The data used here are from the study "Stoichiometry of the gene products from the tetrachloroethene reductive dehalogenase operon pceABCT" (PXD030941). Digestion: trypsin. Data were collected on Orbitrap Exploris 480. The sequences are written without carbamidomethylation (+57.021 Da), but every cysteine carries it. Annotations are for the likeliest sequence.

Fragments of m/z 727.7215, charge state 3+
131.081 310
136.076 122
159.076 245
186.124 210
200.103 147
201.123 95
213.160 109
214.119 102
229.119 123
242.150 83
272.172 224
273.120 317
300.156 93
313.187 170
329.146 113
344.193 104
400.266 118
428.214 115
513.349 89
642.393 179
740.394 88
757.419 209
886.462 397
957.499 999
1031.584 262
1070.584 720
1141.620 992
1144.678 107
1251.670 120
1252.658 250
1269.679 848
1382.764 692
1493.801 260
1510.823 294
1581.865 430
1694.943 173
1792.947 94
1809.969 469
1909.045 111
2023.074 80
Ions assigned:
* 272.17 = y2 +PR
* 400.27 = y3 +K
* 513.35 = y4 +I
* 642.39 = y5 +E
* 757.42 = y6 +D
* 886.46 = y7 +E
* 957.50 = y8 +A
* 1070.58 = y9 +L
* 1141.62 = y10 +A
* 1269.68 = y11 +Q
* 1382.76 = y12 +L
* 1510.82 = y13 +Q
* 1581.87 = y14 +A
* 1694.94 = y15 +L
* 1809.97 = y16 +D
* 1909.05 = y17 +V
* 2023.07 = y18 +N
* 159.08 = b2 +SA
* 273.12 = b3 +N
* 313.19 = y5-NH3 2+
* 740.39 = y6-NH3
* 1251.67 = y11-H2O
* 1252.66 = y11-NH3
* 1493.80 = y13-NH3
* 1792.95 = y16-NH3
* 131.08 = a2
* 186.12 = int(NV-CO)
* 200.10 = int(AQ)
* 201.12 = int(DL-CO)
* 214.12 = int(NV)
* 229.12 = int(DL)
* 242.15 = int(QL)
* 300.16 = int(DLA)
* 329.15 = int(NVD)
* 428.21 = int(DLAQ)
Top hit: SANVDLAQLQALAEDEIKPR
Posterior probability: 99%
Modifications: none; Formula: C93H157N27O33; Calculated mass: 2180.1437 Da; Mass error: -0.5 ppm; Cleavages seen: 17 of 19